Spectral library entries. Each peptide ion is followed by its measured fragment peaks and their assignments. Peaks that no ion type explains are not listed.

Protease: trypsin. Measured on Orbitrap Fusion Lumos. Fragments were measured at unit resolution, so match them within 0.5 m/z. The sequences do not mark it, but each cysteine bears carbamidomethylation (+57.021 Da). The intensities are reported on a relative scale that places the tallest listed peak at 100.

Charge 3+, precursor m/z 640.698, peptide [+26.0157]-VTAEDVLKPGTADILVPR
1166.7   7.3 [y11+]
1039.6   11.8 [y10+ isotope]
1038.6   100.0 [y10+]
941.6   9.5 [y9+]
898.0   5.3 [y17++]
847.6   50.3 [y16++]
812.0   17.3 [y15++]
803.1   5.6 [y15-H2O++]
783.5   8.2 [y7+]
747.7   22.0 [y14++]
712.5   11.5 [y6+]
690.0   9.9 [y13++]
634.7   9.5 [precursor-H2O+++]
623.3   5.5 [b6-H2O+]
613.4   6.9 [a6+]
597.4   18.7 [y5+]
583.9   25.0 [y11++]
575.0   6.4 [y11-H2O++]
542.3   30.5 [b5+]
524.2   5.5 [b5-H2O+]
519.9   27.5 [y10++]
511.0   10.7 [y10-H2O++]
484.3   14.2 [y4+]
427.3   10.3 [b4+]
371.3   8.6 [y3+]
298.2   9.0 [b3+]
280.3   17.0 [b3-H2O+]
272.2   13.9 [y2+]
254.3   8.9 [y2-H2O+]
227.2   43.8 [b2+]
209.1   25.1 [b2-H2O+]
199.2   69.5 [a2+]
175.2   7.3 [y1+]
Confidence: 85%